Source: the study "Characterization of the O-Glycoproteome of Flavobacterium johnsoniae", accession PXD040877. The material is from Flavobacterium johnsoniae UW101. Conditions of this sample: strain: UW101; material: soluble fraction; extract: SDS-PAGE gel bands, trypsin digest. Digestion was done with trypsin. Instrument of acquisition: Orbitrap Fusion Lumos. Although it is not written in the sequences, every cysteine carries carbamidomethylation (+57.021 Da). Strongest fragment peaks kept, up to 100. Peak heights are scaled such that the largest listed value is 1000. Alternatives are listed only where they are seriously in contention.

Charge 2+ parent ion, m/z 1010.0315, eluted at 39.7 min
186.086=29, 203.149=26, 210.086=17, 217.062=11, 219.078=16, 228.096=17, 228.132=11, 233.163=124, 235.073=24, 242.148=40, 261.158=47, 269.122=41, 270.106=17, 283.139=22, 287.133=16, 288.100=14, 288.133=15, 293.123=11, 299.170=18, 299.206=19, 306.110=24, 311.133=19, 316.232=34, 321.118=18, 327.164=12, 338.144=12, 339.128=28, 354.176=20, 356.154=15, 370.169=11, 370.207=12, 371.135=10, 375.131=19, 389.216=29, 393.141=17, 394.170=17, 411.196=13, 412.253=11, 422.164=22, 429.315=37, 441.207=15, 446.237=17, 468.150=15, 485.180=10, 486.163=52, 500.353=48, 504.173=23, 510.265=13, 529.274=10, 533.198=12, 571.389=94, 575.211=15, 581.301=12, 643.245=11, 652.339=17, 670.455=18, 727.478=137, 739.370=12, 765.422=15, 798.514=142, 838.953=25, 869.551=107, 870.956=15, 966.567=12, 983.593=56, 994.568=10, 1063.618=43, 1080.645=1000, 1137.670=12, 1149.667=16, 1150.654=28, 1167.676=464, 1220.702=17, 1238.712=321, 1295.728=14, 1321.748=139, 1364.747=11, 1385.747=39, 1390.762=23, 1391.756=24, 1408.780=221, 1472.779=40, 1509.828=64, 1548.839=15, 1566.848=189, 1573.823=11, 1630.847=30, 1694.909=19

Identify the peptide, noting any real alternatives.
FLQGTSM[Oxidation]ASPNAAGVAALIR[Dimethyl] [90%]

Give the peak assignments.
mz,ion
186.086,int. QG
203.149,y(1)+
217.062,int. SM[Oxidation]-H2O
219.078,int. M[Oxidation]A
228.132,int. AGV
233.163,a(2)+
235.073,int. SM[Oxidation]
242.148,int. LQ
261.158,b(2)+
269.122,int. QGT-H2O
283.139,int. PNA
287.133,int. QGT
288.100,int. SM[Oxidation]A-H2O
299.170,int. LQG
299.206,y(2)-NH3+
306.110,int. SM[Oxidation]A
316.232,y(2)+
354.176,int. PNAA
370.169,int. ASPN
389.216,b(3)+
393.141,int. GTSM[Oxidation]
411.196,int. PNAAG
429.315,y(3)+
446.237,b(4)+
500.353,y(4)+
510.265,int. PNAAGV
529.274,b(5)-H2O+
571.389,y(5)+
670.455,y(6)+
727.478,y(7)+
798.514,y(8)+
869.551,y(9)+
870.956,y(18)-H2O++
966.567,y(10)-NH3+
983.593,y(10)+
1063.618,y(11)-NH3+
1080.645,y(11)+
1149.667,y(12)-H2O+
1150.654,y(12)-NH3+
1167.676,y(12)+
1220.702,y(13)-H2O+
1238.712,y(13)+
1321.748,y(14)-CH4SO+
1385.747,y(14)+
1408.780,y(15)-CH4SO+
1472.779,y(15)+
1509.828,y(16)-CH4SO+
1566.848,y(17)-CH4SO+
1573.823,y(16)+
1630.847,y(17)+
1694.909,y(18)-CH4SO+

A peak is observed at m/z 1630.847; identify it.
m/z 1630.847 = y(17)+; the last 17 residues (GTSMASPNAAGVAALIR), charge 1+.

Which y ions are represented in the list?
y1, y2, y3, y4, y5, y6, y7, y8, y9, y10, y11, y12, y13, y14, y15, y16 and y17.

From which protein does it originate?
Peptidase families S8 and S53, subtilisin, kexin, sedolisin (Fjoh_1190, A5FKP7), residues 457 to 476.

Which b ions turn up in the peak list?
b2, b3 and b4.